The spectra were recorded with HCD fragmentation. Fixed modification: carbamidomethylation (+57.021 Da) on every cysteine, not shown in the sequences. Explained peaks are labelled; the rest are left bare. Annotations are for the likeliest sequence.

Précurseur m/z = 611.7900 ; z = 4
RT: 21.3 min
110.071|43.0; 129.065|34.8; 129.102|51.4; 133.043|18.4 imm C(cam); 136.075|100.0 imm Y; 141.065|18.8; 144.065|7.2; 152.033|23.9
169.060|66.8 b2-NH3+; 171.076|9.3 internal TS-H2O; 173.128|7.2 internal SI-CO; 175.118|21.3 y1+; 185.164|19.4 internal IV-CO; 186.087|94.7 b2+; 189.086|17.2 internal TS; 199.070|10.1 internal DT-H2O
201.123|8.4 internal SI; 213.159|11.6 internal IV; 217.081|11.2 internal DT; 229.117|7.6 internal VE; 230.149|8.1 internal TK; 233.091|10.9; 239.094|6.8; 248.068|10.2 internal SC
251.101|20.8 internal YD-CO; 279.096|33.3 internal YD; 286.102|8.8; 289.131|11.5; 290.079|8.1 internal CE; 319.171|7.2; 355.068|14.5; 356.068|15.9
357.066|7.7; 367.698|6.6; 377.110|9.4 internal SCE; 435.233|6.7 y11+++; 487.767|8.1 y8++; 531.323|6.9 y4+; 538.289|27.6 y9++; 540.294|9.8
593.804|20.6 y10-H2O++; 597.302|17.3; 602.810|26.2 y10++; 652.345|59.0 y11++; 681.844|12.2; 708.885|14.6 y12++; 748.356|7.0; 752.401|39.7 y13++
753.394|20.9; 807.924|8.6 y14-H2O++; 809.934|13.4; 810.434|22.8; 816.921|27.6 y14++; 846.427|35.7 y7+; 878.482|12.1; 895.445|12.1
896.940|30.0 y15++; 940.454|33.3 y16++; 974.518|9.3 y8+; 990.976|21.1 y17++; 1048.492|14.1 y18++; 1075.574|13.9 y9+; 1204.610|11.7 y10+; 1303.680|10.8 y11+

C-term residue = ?
R, that is, arginine.

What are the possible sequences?
GQYDTSCESIVETKGEEKVER
Est. probability: 99%
Other contenders: -

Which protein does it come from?
CMRF35-like molecule 2 (CD300E, Q496F6), residues 52 to 72.

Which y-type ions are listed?
y1, y4, y7, y8, y9, y10, y11, y12, y13, y14, y15, y16, y17 and y18.

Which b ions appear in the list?
b2.

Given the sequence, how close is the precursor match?
We calculate m/z 611.7866, so the error is +5.6 ppm.